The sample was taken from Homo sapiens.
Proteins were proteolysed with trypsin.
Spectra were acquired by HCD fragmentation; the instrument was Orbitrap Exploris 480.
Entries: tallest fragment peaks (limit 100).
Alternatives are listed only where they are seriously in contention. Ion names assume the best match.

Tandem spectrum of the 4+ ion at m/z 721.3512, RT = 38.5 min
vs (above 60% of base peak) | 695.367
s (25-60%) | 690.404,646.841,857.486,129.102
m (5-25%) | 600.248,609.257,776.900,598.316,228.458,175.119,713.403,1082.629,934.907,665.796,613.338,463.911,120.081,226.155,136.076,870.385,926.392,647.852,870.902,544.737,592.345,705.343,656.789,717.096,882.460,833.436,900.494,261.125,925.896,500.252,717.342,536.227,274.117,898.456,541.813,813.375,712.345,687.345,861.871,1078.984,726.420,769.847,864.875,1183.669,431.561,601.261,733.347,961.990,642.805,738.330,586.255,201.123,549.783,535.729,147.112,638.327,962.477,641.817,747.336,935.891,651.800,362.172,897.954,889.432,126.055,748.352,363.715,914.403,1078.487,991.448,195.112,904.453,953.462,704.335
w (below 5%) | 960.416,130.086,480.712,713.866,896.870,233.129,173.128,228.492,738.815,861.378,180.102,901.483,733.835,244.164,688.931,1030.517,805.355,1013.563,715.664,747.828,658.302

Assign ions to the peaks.
y12^2 at 695.367, y11^2 at 646.841, b10-H2O^2 at 600.248, b10^2 at 609.257, y13^2 at 776.900, y10^2 at 598.316, y1 at 175.119, b11^2 at 665.796, y12^3 at 463.911, Imm-F at 120.081, Imm-Y at 136.076, b9^2 at 544.737, b11-H2O^2 at 656.789, prec-NH3^4 at 717.096, y14^2 at 833.436, internal YP at 261.125, prec-NH3^4 13C at 717.342, b9-NH3^2 at 536.227, y15^2 13C at 898.456, b18^3 at 712.345, y17^3 at 687.345, y11^3 at 431.561, y16^2 at 961.990, b12-H2O^2 at 738.330, y9^2 at 549.783, b9-H2O^2 at 535.729, y11-NH3^2 at 638.327, b12^2 at 747.336, y15^2 at 897.954, y22^3 at 889.432, y6 at 748.352, internal PP at 195.112, y7 at 904.453, y16-NH3^2 at 953.462, b8 at 960.416, b8^2 at 480.712, internal YP-CO at 233.129, b12-NH3^2 at 738.815, y17^2 at 1030.517

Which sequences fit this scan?
ESGFQHHHQELYPPPPPRPSYPER
Conf.: 99%
Other candidates: none close

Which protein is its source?
Homeobox protein Hox-C4 (HOXC4, P09017), residues 42 to 65.

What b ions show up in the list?
b8, b9, b10, b11, b12 and b18.

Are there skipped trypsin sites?
None were missed.

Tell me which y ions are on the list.
y1, y6, y7, y9, y10, y11, y12, y13, y14, y15, y16, y17 and y22.